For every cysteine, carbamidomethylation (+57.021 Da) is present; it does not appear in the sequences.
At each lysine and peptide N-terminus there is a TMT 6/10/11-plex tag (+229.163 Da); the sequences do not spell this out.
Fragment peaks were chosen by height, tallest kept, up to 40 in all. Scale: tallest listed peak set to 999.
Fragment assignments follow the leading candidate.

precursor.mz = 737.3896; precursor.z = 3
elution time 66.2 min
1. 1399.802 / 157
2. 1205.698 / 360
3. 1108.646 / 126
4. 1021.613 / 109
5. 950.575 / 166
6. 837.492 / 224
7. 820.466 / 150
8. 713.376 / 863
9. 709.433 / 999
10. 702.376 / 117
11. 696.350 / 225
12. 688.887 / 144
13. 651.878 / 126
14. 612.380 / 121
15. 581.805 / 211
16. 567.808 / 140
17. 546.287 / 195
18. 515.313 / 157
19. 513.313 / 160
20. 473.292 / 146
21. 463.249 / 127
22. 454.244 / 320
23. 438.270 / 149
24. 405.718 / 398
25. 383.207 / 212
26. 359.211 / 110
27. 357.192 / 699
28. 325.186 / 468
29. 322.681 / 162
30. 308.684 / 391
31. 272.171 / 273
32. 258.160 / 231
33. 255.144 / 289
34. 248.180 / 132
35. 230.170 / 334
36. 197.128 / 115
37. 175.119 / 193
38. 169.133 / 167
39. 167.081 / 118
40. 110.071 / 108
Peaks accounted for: y1 +R at 175.119; y2 +P at 272.171; y4 +QL at 513.313; y5 +V at 612.380; y6 +P at 709.433; y7 +Q at 837.492; y8 +L at 950.575; y9 +A at 1021.613; y10 +S at 1108.646; y11 +P at 1205.698; y12²⁺ +P at 651.878; y13 +P at 1399.802; b1 +E at 359.211; b2 +R at 515.313; b2²⁺ at 258.160; b3²⁺ +E at 322.681; y2-NH3 at 255.144; y7-NH3 at 820.466; b4-H3PO4 at 713.376; b4-H3PO4²⁺ at 357.192; b5-H3PO4²⁺ at 405.718; b6-H3PO4²⁺ at 454.244; b8-H3PO4²⁺ at 546.287; b9-H3PO4²⁺ at 581.805; b11-H3PO4²⁺ at 702.376; internal-PV-CO at 169.133; internal-PV at 197.128; internal-QPV at 325.186; internal-LQPV at 438.270; tag ion at 230.170
ID: ERES[Phospho]PPPSALQPVQLPR, 99%
Monoisotopic mass: 2209.1459 Da
Explained intensity: 82%
From protein: Myb-related transcription factor, partner of profilin (MYPOP, Q86VE0)
Organism: Homo sapiens
Observed mass: 2209.147 Da
Order taken from the database: Q14-L15

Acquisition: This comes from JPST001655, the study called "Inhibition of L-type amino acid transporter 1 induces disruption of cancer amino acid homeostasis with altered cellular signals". This one is from Homo sapiens. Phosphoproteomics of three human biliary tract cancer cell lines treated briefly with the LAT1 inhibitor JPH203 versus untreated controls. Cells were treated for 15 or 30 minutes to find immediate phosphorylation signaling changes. Sample conditions: material: biliary tract cancer cells; strain: KKU-100; time: 15 min; extract: Fe(III)-IMAC phosphopeptide enrichment. Digest: trypsin. Instrument used: Q Exactive.